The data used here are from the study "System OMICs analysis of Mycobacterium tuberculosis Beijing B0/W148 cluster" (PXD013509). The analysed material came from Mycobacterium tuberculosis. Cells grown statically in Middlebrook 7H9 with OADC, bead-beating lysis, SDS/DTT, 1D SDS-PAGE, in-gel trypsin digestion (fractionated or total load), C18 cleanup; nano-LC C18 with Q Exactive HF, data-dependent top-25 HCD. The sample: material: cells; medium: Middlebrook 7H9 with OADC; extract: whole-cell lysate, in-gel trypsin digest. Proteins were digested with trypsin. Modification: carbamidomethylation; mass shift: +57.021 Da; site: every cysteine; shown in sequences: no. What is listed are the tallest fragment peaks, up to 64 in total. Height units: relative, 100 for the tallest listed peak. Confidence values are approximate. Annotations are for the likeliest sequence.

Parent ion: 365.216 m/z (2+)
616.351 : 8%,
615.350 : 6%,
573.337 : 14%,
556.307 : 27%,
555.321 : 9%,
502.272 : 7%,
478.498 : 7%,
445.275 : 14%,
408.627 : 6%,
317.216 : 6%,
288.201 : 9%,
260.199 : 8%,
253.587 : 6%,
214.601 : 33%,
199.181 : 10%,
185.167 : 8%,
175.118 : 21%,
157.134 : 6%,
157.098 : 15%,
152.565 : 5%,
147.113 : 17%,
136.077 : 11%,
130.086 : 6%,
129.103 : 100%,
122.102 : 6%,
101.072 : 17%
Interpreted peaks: 147.113 -> y1 +K, 260.199 -> y2 +L, 317.216 -> y3 +G, 445.275 -> y5 +GA, 573.337 -> y6 +Q, 157.098 -> b2 +GV, 130.086 -> y1-17, 556.307 -> y6-17, 129.103 -> a2, 101.072 -> immonium Q
Sequences that fit:
#1 GVQGAGLK (prob. 0.99)
PTMs: none; Calculated monoisotopic mass: 728.4181 Da; Bonds covered: 5 of 7; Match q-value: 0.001; Protein: DNA gyrase subunit A (gyrA, P9WG47); Neutral mass: 728.417 Da; Order not shown by the fragments: G1-V2, G4-A5